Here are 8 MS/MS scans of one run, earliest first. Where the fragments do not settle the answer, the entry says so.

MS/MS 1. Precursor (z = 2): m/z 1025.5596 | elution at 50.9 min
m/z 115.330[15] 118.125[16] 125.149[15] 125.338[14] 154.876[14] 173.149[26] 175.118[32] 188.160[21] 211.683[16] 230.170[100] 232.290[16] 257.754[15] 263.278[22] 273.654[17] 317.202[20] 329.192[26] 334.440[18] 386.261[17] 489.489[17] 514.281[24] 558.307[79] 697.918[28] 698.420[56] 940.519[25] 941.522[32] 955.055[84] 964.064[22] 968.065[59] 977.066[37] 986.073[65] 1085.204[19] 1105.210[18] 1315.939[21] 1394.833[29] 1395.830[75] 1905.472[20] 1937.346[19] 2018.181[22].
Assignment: (+229.16)-SGTT(+79.97)PK(+229.16)PVINSTPGR (probable, 85%); other (unlikely, 15%)
Marked peaks: 175.118: y1 | 230.170: cleaved tag | 317.202: b1 | 329.192: y3 | 558.307: b4-98 | 697.918: y11^2 | 940.519: y9 | 1394.833: y11

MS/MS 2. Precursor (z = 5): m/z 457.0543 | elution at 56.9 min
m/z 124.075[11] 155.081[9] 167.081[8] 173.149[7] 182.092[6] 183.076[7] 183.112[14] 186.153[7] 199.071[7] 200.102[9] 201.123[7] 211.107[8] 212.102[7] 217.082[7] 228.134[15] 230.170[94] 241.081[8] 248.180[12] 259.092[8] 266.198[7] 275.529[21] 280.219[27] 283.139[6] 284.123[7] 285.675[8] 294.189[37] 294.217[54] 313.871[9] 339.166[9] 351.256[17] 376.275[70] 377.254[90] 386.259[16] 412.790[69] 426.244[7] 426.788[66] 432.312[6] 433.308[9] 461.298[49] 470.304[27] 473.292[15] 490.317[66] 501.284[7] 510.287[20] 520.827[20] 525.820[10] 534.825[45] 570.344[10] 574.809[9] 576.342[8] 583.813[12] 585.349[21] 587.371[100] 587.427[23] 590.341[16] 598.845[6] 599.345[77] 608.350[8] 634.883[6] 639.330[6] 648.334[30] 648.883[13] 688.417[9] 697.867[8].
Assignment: (+229.16)-K(+229.16)PS(+79.97)VSEEVQATPNK(+229.16) (probable, 95%)
Marked peaks: 199.071: int SE-18 | 200.102: int QA | 212.102: int PN | 217.082: int SE | 228.134: int VQ | 230.170: cleaved tag | 241.081: int EE-18 | 259.092: int EE | 285.675: y3-17^2 | 294.189: y3^2 | 294.217: b1^2 | 376.275: y1 | 377.254: b3-98^2 | 426.244: b3^2 | 426.788: b4-98^2 | 470.304: b5-98^2 | 473.292: y2-17 | 490.317: y2 | 510.287: b5-18^2 | 534.825: b6-98^2 | 570.344: y3-17 | 574.809: b6-18^2 | 583.813: b6^2 | 587.371: y3 | 587.427: b1 | 599.345: b7-98^2 | 639.330: b7-18^2 | 648.334: b7^2 | 648.883: b8-98^2 | 688.417: y4 | 697.867: b8^2

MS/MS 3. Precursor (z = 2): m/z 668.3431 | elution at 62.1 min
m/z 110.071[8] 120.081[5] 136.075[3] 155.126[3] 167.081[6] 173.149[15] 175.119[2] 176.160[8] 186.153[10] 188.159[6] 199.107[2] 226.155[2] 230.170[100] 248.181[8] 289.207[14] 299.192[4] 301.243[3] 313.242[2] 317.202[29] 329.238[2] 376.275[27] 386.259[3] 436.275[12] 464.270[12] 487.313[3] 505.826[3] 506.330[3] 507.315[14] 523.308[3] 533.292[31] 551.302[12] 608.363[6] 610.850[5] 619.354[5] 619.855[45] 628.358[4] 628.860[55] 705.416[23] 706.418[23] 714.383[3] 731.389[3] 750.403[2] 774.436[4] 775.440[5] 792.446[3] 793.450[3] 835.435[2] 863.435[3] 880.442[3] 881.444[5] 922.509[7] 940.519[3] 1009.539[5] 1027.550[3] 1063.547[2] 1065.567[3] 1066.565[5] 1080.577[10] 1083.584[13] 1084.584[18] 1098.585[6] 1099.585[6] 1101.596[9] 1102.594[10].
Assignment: (+229.16)-SFS(+79.97)PTMK(+229.16) (confident, 99%)
Marked peaks: 120.081: Imm-F | 230.170: cleaved tag | 289.207: a1 | 317.202: b1 | 376.275: y1 | 436.275: a2 | 464.270: b2 | 507.315: y2 | 533.292: b3-98 | 608.363: y3 | 619.354: prec-98^2 | 705.416: y4 | 731.389: b5-98 | 774.436: y5-98

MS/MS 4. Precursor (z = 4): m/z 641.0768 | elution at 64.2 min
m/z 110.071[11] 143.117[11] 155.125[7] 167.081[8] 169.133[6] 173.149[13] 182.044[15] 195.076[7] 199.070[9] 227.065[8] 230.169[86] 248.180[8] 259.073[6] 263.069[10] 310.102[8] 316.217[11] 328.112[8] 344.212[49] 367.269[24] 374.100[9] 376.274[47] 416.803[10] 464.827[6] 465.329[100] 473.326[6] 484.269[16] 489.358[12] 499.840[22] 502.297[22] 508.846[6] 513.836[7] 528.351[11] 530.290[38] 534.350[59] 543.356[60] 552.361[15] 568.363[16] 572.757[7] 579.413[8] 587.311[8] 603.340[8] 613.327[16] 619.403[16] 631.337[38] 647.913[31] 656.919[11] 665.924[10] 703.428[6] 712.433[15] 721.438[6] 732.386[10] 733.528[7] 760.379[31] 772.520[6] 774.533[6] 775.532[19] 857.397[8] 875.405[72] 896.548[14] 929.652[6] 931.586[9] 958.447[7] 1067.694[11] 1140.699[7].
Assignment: (+229.16)-NWTEDM(+15.99)EGGISS(+79.97)PVK(+229.16)K(+229.16) (probable, 90%); (+229.16)-NWTEDM(+15.99)EGGIS(+79.97)SPVK(+229.16)K(+229.16) (unlikely, 5%)
Positional isomers that this scan does not fully resolve.
Marked peaks (top candidate): 230.169: cleaved tag | 263.069: int DM(+15.99) | 316.217: a1 | 344.212: b1 | 367.269: y2^2 | 376.274: y1 | 416.803: y3^2 | 465.329: y4^2 | 499.840: y5-98^2 | 502.297: a2 | 530.290: b2 | 543.356: y6-98^2 | 603.340: a3 | 613.327: b3-18 | 631.337: b3 | 656.919: y9-98^2 | 721.438: y10-98^2 | 732.386: a4 | 733.528: y2 | 760.379: b4 | 857.397: b5-18 | 875.405: b5 | 929.652: y4 | 958.447: b6-64

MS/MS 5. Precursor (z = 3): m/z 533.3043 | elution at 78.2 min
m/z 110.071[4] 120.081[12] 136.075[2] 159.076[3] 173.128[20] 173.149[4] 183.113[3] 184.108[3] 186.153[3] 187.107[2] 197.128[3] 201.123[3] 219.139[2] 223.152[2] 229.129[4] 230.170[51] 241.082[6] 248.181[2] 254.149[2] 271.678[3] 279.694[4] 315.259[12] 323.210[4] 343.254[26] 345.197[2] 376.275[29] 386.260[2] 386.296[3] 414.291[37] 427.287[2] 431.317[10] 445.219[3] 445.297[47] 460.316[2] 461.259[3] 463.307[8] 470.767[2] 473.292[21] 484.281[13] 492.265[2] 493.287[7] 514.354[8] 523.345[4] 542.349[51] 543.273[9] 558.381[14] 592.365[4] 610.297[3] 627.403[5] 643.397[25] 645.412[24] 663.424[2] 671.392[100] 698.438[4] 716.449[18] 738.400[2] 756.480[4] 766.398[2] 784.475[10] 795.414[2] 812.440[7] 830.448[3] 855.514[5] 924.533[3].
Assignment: (+229.16)-IAQEIASLS(+79.97)K(+229.16) (confident, 99%)
Marked peaks: 159.076: int AS | 173.128: int SL-28 | 183.113: int SL-18 | 201.123: int SL | 223.152: y2-98^2 | 230.170: cleaved tag | 279.694: y3-98^2 | 315.259: a1 | 323.210: y4-98^2 | 343.254: b1 | 376.275: y1 | 386.296: a2 | 414.291: b2 | 445.297: y2-98 | 514.354: a3 | 542.349: b3 | 543.273: y2 | 558.381: y3-98 | 643.397: a4 | 645.412: y4-98 | 671.392: b4 | 716.449: y5-98 | 756.480: a5 | 784.475: b5 | 855.514: b6 | 924.533: b7-18

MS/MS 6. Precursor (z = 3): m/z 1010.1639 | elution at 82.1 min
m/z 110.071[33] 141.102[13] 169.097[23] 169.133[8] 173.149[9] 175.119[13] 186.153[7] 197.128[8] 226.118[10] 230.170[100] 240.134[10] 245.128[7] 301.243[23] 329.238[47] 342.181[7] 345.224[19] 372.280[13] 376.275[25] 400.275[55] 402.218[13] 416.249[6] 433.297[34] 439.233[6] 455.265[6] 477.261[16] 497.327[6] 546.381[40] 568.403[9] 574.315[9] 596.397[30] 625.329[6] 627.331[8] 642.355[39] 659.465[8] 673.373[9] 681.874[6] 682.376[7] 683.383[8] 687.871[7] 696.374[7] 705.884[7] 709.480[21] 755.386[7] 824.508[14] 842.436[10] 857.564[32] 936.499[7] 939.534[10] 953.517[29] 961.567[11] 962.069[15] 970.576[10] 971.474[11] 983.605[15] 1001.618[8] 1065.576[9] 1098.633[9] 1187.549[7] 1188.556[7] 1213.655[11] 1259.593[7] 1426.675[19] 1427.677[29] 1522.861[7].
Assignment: (+229.16)-WQRPSS(+79.97)PPPFLPAASEEAEPAEGLR (likely, 80%); (+229.16)-WQRPS(+79.97)SPPPFLPAASEEAEPAEGLR (unlikely, 10%)
Positional isomers that this scan does not fully resolve.
Marked peaks (top candidate): 175.119: y1 | 230.170: cleaved tag | 240.134: int PAA | 342.181: int PPF | 345.224: y3 | 416.249: b1 | 439.233: int PPPF | 455.265: int PPFL | 477.261: b6-98^2 | 574.315: b8-98^2 | 625.329: y6-17 | 642.355: y6 | 683.383: b3-17 | 696.374: b10-98^2 | 842.436: y8 | 953.517: b6-98 | 971.474: y9 | 1187.549: y11 | 1188.556: y11 iso1 | 1426.675: y14 | 1427.677: b24^2

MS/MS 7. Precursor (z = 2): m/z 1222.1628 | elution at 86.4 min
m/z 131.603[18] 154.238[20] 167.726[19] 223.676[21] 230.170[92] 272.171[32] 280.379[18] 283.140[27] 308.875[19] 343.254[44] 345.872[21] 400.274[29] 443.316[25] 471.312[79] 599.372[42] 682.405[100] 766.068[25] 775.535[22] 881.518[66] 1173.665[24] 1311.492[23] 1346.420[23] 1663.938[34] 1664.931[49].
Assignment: (+229.16)-LGAQT(+79.97)PVGVSTLEPGQTLLPR (probable, 90%)
Marked peaks: 230.170: cleaved tag | 272.171: y2 | 283.140: int PGQ | 343.254: b1 | 400.274: b2 | 443.316: a3 | 471.312: b3 | 599.372: b4 | 682.405: b5-98 | 881.518: y8 | 1663.938: y16 | 1664.931: y16 iso1

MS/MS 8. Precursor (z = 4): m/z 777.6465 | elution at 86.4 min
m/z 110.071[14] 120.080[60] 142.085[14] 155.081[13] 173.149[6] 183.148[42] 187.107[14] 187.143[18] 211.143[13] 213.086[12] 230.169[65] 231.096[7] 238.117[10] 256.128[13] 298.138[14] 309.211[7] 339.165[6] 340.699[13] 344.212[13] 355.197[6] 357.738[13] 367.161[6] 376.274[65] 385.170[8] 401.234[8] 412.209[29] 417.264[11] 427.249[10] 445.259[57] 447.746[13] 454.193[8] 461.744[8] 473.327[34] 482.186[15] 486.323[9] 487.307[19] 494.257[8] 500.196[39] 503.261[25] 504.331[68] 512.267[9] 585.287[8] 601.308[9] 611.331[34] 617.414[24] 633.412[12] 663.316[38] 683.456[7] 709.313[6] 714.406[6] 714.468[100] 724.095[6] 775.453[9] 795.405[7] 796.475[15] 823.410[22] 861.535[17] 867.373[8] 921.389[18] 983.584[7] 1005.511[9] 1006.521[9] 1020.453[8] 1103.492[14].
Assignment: (+229.16)-NTPS(+79.97)PDVTLGTNPGTEDIQFPIQK(+229.16) (probable, 90%)
Marked peaks: 120.080: Imm-F | 155.081: int PG | 183.148: int PI-28 | 211.143: int PI | 213.086: int PD | 230.169: cleaved tag | 231.096: int TE | 238.117: int PGT-18 | 256.128: int PGT | 309.211: y3^2 | 344.212: b1 | 357.738: y4^2 | 376.274: y1 | 385.170: int PGTE | 417.264: a2 | 427.249: b2-18 | 445.259: b2 | 486.323: y2-18 | 487.307: y2-17 | 500.196: int PGTED | 504.331: y2 | 611.331: b4-98 | 617.414: y3 | 709.313: b4 | 714.468: y4 | 823.410: b6-98 | 861.535: y5 | 921.389: b6 | 1020.453: b7 | 1103.492: b8-18

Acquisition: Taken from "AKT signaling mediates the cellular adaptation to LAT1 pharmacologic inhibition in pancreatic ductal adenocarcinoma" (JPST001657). Sample species: Homo sapiens. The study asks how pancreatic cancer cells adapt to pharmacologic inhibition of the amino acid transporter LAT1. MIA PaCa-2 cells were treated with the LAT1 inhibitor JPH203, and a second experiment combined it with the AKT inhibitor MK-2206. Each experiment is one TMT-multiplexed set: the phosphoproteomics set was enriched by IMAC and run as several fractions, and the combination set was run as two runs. Proteolytic enzyme: trypsin. Instrument | Q Exactive.